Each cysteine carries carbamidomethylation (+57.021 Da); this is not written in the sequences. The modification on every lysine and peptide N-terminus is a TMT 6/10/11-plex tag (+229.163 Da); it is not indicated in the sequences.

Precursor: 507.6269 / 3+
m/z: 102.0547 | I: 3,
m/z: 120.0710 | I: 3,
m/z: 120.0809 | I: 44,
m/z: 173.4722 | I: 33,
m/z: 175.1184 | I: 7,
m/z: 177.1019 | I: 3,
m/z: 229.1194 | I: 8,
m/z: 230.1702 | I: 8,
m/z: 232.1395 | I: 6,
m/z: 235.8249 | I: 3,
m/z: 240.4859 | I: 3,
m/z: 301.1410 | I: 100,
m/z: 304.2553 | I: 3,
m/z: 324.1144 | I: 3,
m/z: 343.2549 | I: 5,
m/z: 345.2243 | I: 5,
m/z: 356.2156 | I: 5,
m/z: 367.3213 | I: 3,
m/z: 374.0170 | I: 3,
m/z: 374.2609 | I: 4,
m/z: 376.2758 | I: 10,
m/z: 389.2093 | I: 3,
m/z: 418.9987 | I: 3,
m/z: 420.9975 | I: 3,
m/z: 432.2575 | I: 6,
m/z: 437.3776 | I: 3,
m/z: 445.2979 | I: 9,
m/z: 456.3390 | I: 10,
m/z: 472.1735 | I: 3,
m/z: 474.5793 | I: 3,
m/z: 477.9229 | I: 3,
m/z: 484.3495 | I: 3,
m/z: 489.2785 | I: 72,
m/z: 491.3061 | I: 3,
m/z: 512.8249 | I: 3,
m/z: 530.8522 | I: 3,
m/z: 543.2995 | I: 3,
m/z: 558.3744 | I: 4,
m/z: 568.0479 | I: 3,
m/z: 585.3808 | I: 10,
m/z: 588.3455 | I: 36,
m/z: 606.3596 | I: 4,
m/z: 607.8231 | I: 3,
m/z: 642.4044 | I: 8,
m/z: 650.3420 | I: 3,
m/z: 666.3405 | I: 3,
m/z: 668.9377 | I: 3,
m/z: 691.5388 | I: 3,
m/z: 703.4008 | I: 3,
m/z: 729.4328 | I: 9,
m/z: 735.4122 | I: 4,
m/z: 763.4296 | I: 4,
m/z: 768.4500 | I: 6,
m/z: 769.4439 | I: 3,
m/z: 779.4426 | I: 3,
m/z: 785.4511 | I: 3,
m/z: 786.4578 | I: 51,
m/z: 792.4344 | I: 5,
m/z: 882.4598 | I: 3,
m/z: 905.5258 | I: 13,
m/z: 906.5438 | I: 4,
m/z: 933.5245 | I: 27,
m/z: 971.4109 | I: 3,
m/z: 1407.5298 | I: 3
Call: LLEGSGFVGSLGR
Est. probability: 99%
Other contenders: nothing close
PTMs: only the fixed ones
Molecular formula: C65[13C]4H114N17[15N]O20
Calculated mass: 1519.8561 Da
Precursor error: +1.8 ppm
Explained intensity: 55%
Backbone bonds with an ion: 12 of 12
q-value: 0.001
Protein match: Ion transport domain-containing protein (CHLRE_09g390578v5, A0A2K3DE40)
Residues: 541-553
Species: Chlamydomonas reinhardtii
Identified fragments:
m/z: 102.0547 | I: 3 <immonium E>,
m/z: 120.0710 | I: 3 <?>,
m/z: 120.0809 | I: 44 <immonium F>,
m/z: 173.4722 | I: 33 <?>,
m/z: 175.1184 | I: 7 <y1+>,
m/z: 177.1019 | I: 3 <?>,
m/z: 229.1194 | I: 8 <?>,
m/z: 230.1702 | I: 8 <tag ion>,
m/z: 232.1395 | I: 6 <y2+>,
m/z: 235.8249 | I: 3 <?>,
m/z: 240.4859 | I: 3 <?>,
m/z: 301.1410 | I: 100 <?>,
m/z: 304.2553 | I: 3 <?>,
m/z: 324.1144 | I: 3 <?>,
m/z: 343.2549 | I: 5 <b1+>,
m/z: 345.2243 | I: 5 <y3+>,
m/z: 356.2156 | I: 5 <?>,
m/z: 367.3213 | I: 3 <?>,
m/z: 374.0170 | I: 3 <?>,
m/z: 374.2609 | I: 4 <?>,
m/z: 376.2758 | I: 10 <?>,
m/z: 389.2093 | I: 3 <?>,
m/z: 418.9987 | I: 3 <?>,
m/z: 420.9975 | I: 3 <?>,
m/z: 432.2575 | I: 6 <y4+>,
m/z: 437.3776 | I: 3 <?>,
m/z: 445.2979 | I: 9 <?>,
m/z: 456.3390 | I: 10 <b2+>,
m/z: 472.1735 | I: 3 <?>,
m/z: 474.5793 | I: 3 <?>,
m/z: 477.9229 | I: 3 <?>,
m/z: 484.3495 | I: 3 <?>,
m/z: 489.2785 | I: 72 <y5+>,
m/z: 491.3061 | I: 3 <?>,
m/z: 512.8249 | I: 3 <?>,
m/z: 530.8522 | I: 3 <?>,
m/z: 543.2995 | I: 3 <?>,
m/z: 558.3744 | I: 4 <?>,
m/z: 568.0479 | I: 3 <?>,
m/z: 585.3808 | I: 10 <b3+>,
m/z: 588.3455 | I: 36 <y6+>,
m/z: 606.3596 | I: 4 <?>,
m/z: 607.8231 | I: 3 <?>,
m/z: 642.4044 | I: 8 <b4+>,
m/z: 650.3420 | I: 3 <?>,
m/z: 666.3405 | I: 3 <?>,
m/z: 668.9377 | I: 3 <?>,
m/z: 691.5388 | I: 3 <?>,
m/z: 703.4008 | I: 3 <?>,
m/z: 729.4328 | I: 9 <b5+>,
m/z: 735.4122 | I: 4 <y7+>,
m/z: 763.4296 | I: 4 <?>,
m/z: 768.4500 | I: 6 <b6-H2O+>,
m/z: 769.4439 | I: 3 <?>,
m/z: 779.4426 | I: 3 <?>,
m/z: 785.4511 | I: 3 <?>,
m/z: 786.4578 | I: 51 <b6+>,
m/z: 792.4344 | I: 5 <y8+>,
m/z: 882.4598 | I: 3 <?>,
m/z: 905.5258 | I: 13 <a7+>,
m/z: 906.5438 | I: 4 <?>,
m/z: 933.5245 | I: 27 <b7+>,
m/z: 971.4109 | I: 3 <?>,
m/z: 1407.5298 | I: 3 <?>

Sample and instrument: Sample from Chlamydomonas reinhardtii. Sample conditions: material: extracellular vesicles from culture medium. Enzymatic digestion was performed using trypsin. Spectra were recorded on Orbitrap Fusion using HCD fragmentation.